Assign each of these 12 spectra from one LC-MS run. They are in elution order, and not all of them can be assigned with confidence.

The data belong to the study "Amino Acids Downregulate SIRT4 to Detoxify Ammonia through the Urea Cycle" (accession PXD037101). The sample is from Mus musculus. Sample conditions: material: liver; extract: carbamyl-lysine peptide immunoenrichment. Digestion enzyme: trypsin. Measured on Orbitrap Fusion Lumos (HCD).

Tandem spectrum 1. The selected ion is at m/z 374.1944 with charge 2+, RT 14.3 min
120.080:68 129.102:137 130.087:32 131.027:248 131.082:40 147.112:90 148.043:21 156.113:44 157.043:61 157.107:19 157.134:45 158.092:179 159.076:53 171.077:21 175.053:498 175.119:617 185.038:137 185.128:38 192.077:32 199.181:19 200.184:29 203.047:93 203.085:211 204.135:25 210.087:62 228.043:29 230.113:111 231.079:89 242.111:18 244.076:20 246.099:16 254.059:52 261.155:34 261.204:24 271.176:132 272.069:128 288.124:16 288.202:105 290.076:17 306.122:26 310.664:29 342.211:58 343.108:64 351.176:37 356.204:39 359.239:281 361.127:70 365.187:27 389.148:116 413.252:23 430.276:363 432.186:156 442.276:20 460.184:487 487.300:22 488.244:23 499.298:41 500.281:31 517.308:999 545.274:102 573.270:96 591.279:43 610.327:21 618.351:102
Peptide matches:
1. M[+15.9949]T[-18.0106]SAALR, probability 90%
Monoisotopic mass: 746.3745 Da; Bond coverage: 5 of 6; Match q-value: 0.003; Organism: Mus musculus
Peaks accounted for: 175.119: y1; 288.202: y2; 359.239: y3; 430.276: y4; 517.308: y5; 231.079: b2; 389.148: b4; 460.184: b5; 573.270: b6; 157.107: y1-H2O; 158.092: y1-NH3; 271.176: y2-NH3; 342.211: y3-NH3; 413.252: y4-NH3; 499.298: y5-H2O; 500.281: y5-NH3; 203.085: a2; 545.274: a6; 365.187: precursor-H2O(2+); 131.082: internal-SA-CO; 157.134: internal-AL-CO; 159.076: internal-SA; 171.077: internal-T[-18.0106]S; 185.128: internal-AL; 230.113: internal-SAA; 242.111: internal-T[-18.0106]SA

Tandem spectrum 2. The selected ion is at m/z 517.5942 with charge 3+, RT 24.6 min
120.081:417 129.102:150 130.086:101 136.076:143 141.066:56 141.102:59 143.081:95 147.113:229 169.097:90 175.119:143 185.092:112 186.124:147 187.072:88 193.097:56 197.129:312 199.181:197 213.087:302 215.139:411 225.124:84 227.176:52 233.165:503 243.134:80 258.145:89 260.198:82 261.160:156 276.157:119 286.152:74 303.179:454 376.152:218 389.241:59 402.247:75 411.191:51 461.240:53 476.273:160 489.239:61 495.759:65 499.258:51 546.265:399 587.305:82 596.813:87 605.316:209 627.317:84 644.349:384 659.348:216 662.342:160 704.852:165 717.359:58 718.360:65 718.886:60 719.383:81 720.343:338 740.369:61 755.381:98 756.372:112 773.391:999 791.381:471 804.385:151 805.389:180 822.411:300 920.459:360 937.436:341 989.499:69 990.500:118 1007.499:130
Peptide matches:
1. AASEK[+57.0215]SC[+57.0215]NC[+57.0215]LLLK, probability 40%
Peaks accounted for: 147.113: y1; 260.198: y2; 920.459: y7; 1007.499: y8; 596.813: y9(2+); 704.852: y11(2+); 740.369: y12(2+); 143.081: b2; 129.102: y1-H2O; 130.086: y1-NH3; 989.499: y8-H2O

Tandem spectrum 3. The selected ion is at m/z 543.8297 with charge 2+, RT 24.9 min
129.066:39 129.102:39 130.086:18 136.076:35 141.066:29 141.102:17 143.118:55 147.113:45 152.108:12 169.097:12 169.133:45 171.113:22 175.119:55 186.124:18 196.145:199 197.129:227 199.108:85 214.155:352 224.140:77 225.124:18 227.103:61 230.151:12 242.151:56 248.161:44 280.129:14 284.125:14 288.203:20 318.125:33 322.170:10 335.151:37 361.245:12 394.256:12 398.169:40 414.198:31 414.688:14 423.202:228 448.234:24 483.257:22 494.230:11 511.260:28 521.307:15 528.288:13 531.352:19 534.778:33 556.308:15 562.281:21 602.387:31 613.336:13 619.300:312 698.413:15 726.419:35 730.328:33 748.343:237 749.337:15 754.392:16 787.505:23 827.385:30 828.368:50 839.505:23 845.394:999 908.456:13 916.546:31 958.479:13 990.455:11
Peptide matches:
1. GLEK[+57.0215]AGLLTK, probability 40%
Peaks accounted for: 147.113: y1; 248.161: y2; 361.245: y3; 531.352: y5; 602.387: y6; 787.505: y7; 394.256: y7(2+); 916.546: y8; 171.113: b2; 556.308: b5; 613.336: b6; 726.419: b7; 839.505: b8; 129.102: y1-H2O; 130.086: y1-NH3; 230.151: y2-H2O; 143.118: a2

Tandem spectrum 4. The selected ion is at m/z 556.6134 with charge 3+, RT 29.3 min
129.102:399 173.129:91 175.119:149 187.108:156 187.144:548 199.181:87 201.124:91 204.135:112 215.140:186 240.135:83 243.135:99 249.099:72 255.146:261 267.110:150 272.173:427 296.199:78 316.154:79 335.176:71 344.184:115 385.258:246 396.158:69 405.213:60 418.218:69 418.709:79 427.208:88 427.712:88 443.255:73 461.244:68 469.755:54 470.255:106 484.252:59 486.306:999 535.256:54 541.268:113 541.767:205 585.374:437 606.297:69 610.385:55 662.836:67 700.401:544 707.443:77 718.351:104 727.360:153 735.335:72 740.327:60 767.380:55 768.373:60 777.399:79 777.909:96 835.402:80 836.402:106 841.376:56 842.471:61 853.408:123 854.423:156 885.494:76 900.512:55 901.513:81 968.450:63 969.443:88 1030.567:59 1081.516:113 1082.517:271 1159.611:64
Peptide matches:
1. TIEKFEK[+57.0215]EAAEMGK, probability 45%
2. TIEK[+57.0215]FEKEAAEMGK, probability 30%
The peaks do not settle the modification site.
Peaks accounted for (best match): 204.135: y2; 335.176: y3; 535.256: y5; 606.297: y6; 735.335: y7; 662.836: y11(2+); 727.360: y12(2+); 215.140: b2; 344.184: b3; 129.102: y1-H2O; 187.108: y2-NH3; 718.351: y12-H2O(2+); 187.144: a2

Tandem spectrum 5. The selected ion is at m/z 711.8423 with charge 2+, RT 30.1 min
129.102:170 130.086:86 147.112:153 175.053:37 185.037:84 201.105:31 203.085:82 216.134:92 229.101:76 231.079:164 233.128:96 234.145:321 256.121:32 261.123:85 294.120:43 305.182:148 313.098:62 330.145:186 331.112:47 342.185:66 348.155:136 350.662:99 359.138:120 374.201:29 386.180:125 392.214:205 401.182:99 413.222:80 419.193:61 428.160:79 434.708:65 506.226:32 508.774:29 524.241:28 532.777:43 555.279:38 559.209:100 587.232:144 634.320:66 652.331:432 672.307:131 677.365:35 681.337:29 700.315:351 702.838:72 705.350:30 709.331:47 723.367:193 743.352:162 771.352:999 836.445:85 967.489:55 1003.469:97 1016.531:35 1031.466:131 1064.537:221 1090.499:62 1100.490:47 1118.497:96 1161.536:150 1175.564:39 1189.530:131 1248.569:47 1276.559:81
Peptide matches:
1. M[+15.9949]T[-18.0106]QPMIAPYSASK, probability 90%
Monoisotopic mass: 1421.6683 Da; Bond coverage: 11 of 12; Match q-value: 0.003; Organism: Mus musculus
Peaks accounted for: 147.112: y1; 234.145: y2; 305.182: y3; 392.214: y4; 555.279: y5; 652.331: y6; 723.367: y7; 836.445: y8; 967.489: y9; 1064.537: y10; 532.777: y10(2+); 231.079: b2; 359.138: b3; 587.232: b5; 700.315: b6; 771.352: b7; 1031.466: b9; 1118.497: b10; 1189.530: b11; 1276.559: b12; 129.102: y1-H2O; 130.086: y1-NH3; 216.134: y2-H2O; 374.201: y4-H2O; 634.320: y6-H2O; 705.350: y7-H2O; 1175.564: y11-NH3; 1100.490: b10-H2O; 203.085: a2; 743.352: a7; 1003.469: a9; 1090.499: a10; 1161.536: a11; 1248.569: a12; 702.838: precursor-H2O(2+); 201.105: internal-PM-CO; 229.101: internal-PM; 233.128: internal-PY-CO; 261.123: internal-PY; 330.145: internal-PYS-H2O; 342.185: internal-PMI; 348.155: internal-PYS; 413.222: internal-PMIA; 419.193: internal-APYS; 506.226: internal-PYSAS

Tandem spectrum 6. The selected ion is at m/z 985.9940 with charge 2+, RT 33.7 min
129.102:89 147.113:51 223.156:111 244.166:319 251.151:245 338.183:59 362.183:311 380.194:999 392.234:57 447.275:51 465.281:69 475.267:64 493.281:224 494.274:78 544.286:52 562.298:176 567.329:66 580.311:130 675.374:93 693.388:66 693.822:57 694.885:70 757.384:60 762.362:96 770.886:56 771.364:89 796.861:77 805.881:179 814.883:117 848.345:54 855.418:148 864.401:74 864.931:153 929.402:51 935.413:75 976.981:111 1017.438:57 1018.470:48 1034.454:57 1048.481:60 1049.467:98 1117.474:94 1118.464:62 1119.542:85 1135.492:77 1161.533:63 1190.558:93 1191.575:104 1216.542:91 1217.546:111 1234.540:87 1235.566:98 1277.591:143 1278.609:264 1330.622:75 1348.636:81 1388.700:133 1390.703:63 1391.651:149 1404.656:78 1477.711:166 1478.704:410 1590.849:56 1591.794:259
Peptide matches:
1. ELHLSLSATYC[+57.0215]GAHSVPK selected as M+1, probability 99%
Monoisotopic mass: 1968.9727 Da; Bond coverage: 11 of 17; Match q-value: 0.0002; Organism: Mus musculus
Peaks accounted for: 147.113: y1; 244.166: y2; 567.329: y5; 855.418: y8; 1018.470: y9; 1119.542: y10; 1190.558: y11; 1277.591: y12; 1390.703: y13; 1477.711: y14; 380.194: b3; 493.281: b4; 580.311: b5; 693.388: b6; 129.102: y1-H2O; 362.183: b3-H2O; 475.267: b4-H2O; 562.298: b5-H2O; 675.374: b6-H2O; 465.281: a4; 976.981: precursor-NH3(2+); 223.156: internal-LH-CO; 251.151: internal-LH; 338.183: internal-HLS; 1478.704: y14 iso1

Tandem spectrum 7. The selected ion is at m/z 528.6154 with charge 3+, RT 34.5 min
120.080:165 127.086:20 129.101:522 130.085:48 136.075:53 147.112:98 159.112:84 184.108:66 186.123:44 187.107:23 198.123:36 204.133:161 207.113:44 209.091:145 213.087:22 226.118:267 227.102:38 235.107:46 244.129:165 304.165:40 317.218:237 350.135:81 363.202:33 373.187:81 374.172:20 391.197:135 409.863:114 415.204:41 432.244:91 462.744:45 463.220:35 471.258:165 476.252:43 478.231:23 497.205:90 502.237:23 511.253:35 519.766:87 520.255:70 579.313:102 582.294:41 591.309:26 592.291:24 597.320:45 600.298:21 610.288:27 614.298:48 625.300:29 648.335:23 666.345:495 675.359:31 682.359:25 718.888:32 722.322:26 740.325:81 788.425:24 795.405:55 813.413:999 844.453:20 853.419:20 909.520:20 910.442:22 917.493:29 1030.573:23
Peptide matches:
1. FSGVYLEKEVVEK[+57.0215], probability 30%
Peaks accounted for: 204.133: y1; 432.244: y3; 917.493: y7; 1030.573: y8; 597.320: y9(2+); 675.359: y11(2+); 718.888: y12(2+); 235.107: b2; 391.197: b4; 462.744: b8(2+); 186.123: y1-H2O; 187.107: y1-NH3; 373.187: b4-H2O; 207.113: a2; 363.202: a4; 120.080: immonium F; 136.075: immonium Y

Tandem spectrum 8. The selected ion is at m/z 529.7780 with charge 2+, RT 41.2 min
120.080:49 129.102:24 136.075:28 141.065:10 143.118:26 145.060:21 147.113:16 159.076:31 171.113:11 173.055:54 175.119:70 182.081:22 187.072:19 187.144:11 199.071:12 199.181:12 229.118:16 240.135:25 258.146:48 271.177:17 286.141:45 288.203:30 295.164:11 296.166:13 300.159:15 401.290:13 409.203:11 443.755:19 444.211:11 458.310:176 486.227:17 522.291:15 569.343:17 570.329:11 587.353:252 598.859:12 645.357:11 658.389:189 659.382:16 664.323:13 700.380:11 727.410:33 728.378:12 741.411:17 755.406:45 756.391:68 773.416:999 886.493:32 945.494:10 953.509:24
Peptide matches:
1. DGLN[+0.9840]AEGLLR, probability 99%
Monoisotopic mass: 1057.5404 Da; Bond coverage: 8 of 9; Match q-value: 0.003; Organism: Mus musculus
Peaks accounted for: 175.119: y1; 288.203: y2; 401.290: y3; 458.310: y4; 587.353: y5; 658.389: y6; 773.416: y7; 886.493: y8; 443.755: y8(2+); 173.055: b2; 286.141: b3; 271.177: y2-NH3; 569.343: y5-H2O; 570.329: y5-NH3; 755.406: y7-H2O; 756.391: y7-NH3; 145.060: a2; 258.146: a3; 143.118: internal-GL-CO; 159.076: internal-N[+0.9840]A-CO; 171.113: internal-GL; 187.072: internal-N[+0.9840]A; 229.118: internal-LN[+0.9840]

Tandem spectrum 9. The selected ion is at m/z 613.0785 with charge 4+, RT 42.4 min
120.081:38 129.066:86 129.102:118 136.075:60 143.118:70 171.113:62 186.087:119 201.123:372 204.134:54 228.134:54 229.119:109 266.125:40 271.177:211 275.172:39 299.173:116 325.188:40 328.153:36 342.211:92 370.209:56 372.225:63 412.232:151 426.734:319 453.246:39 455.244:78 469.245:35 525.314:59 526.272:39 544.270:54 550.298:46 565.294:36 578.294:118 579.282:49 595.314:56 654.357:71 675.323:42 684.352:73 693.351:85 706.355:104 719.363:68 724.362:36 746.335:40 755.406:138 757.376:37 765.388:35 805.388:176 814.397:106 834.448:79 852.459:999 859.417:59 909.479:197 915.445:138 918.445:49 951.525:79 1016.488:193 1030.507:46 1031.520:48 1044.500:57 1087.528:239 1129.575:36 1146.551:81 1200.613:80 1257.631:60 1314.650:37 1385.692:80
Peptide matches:
1. AGGLATTGDK[+57.0215]DILDIVPTEIHQK, probability 70%
Peaks accounted for: 275.172: y2; 412.232: y3; 525.314: y4; 654.357: y5; 755.406: y6; 852.459: y7; 426.734: y7(2+); 951.525: y8; 129.066: b2; 186.087: b3; 299.173: b4; 370.209: b5; 1044.500: b11; 1385.692: b14; 693.351: b14(2+); 129.102: y1-H2O; 834.448: y7-H2O; 453.246: b6-H2O; 684.352: b14-H2O(2+); 271.177: a4; 342.211: a5; 143.118: internal-GL-CO; 171.113: internal-GL; 201.123: internal-DI-CO; 228.134: internal-GGL; 229.119: internal-DI; 266.125: internal-HQ; 328.153: internal-PTE; 578.294: internal-PTEIH; 706.355: internal-PTEIHQ

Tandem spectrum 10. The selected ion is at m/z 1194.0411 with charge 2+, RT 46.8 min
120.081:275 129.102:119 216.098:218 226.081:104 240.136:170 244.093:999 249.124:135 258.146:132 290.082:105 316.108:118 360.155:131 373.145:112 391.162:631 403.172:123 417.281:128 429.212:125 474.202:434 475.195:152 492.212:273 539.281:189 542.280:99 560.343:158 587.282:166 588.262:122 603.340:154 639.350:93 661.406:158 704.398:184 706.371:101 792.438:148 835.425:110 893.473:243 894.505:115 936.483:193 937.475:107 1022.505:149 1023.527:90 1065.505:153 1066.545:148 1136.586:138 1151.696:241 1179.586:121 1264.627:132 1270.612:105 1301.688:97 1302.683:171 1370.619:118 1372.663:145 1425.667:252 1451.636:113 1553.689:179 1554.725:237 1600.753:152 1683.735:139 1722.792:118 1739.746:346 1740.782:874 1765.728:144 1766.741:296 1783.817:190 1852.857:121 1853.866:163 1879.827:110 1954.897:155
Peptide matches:
1. NEFTLGEEC[+57.0215]ELETMTGEK[+43.0058]VK, probability 40%
Peaks accounted for: 417.281: y3; 603.340: y5; 704.398: y6; 835.425: y7; 936.483: y8; 1065.505: y9; 244.093: b2; 391.162: b3; 492.212: b4; 129.102: y1-H2O; 1765.728: y15-NH3; 226.081: b2-H2O; 373.145: b3-H2O; 474.202: b4-H2O; 587.282: b5-H2O; 588.262: b5-NH3; 1766.741: b15-H2O; 216.098: a2; 120.081: immonium F

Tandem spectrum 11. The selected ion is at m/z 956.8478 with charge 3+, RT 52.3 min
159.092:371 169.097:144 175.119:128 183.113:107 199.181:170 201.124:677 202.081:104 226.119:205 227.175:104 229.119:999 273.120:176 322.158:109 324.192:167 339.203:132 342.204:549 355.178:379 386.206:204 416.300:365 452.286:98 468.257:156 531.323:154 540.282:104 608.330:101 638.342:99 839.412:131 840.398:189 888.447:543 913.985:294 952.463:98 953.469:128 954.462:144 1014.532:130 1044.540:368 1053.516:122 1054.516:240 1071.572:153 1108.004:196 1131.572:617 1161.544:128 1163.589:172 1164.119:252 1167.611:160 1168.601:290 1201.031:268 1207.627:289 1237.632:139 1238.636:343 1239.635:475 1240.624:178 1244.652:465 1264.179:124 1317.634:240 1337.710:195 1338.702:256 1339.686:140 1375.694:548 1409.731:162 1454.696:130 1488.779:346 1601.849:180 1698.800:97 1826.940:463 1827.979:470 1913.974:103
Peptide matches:
1. EVILSGGAIN[+0.9840]SPQLLMLSGVGNADDLRK, probability 45%
2. EVILSGGAINSPQLLMLSGVGNADDLRK selected as M+1, probability 30%
The 1 Da shift has two readings: isotope or deamidation.
Peaks accounted for (best match): 416.300: y3; 531.323: y4; 888.447: y8; 1044.540: y10; 1131.572: y11; 1244.652: y12; 1375.694: y13; 1488.779: y14; 1601.849: y15; 913.985: y17(2+); 1913.974: y18; 1071.572: y20(2+); 1164.119: y23(2+); 1207.627: y24(2+); 1264.179: y25(2+); 229.119: b2; 342.204: b3; 324.192: b3-H2O; 638.342: b7-H2O; 201.124: a2; 199.181: internal-IL-CO; 202.081: internal-SGG; 226.119: internal-PQ; 227.175: internal-IL; 273.120: internal-SGGA; 339.203: internal-PQL; 452.286: internal-PQLL

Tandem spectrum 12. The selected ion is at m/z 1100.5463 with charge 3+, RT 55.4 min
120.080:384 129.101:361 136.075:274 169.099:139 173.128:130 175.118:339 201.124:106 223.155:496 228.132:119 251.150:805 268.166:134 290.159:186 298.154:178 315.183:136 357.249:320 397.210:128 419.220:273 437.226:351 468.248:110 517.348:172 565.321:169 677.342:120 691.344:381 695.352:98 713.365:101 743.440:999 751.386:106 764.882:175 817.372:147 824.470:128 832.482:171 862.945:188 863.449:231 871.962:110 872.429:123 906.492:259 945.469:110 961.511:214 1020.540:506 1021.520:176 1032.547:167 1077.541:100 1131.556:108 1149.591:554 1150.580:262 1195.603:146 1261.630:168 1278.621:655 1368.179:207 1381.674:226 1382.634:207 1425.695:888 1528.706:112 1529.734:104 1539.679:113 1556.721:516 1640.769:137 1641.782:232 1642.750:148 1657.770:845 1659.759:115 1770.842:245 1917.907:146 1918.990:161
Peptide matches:
1. HLWKPAVEAYGEFLTMFEENYPETLKR selected as M+1, probability 99%
Monoisotopic mass: 3297.6169 Da; Bond coverage: 19 of 26; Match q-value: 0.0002; Organism: Mus musculus
Peaks accounted for: 175.118: y1; 517.348: y4; 743.440: y6; 906.492: y7; 1020.540: y8; 1149.591: y9; 1278.621: y10; 1425.695: y11; 713.365: y11(2+); 1556.721: y12; 1657.770: y13; 1770.842: y14; 1917.907: y15; 251.150: b2; 437.226: b3; 565.321: b4; 832.482: b7; 961.511: b8; 1032.547: b9; 1195.603: b10; 1381.674: b12; 691.344: b12(2+); 764.882: b13(2+); 871.962: b15(2+); 315.183: y5-NH3(2+); 1131.556: y9-H2O; 1261.630: y10-NH3; 1539.679: y12-NH3; 1640.769: y13-NH3; 419.220: b3-H2O; 862.945: b15-H2O(2+); 863.449: b15-NH3(2+); 1382.634: b23-H2O(2+); 223.155: a2; 268.166: internal-PAV; 120.080: immonium F; 136.075: immonium Y; 1641.782: y13-NH3 iso1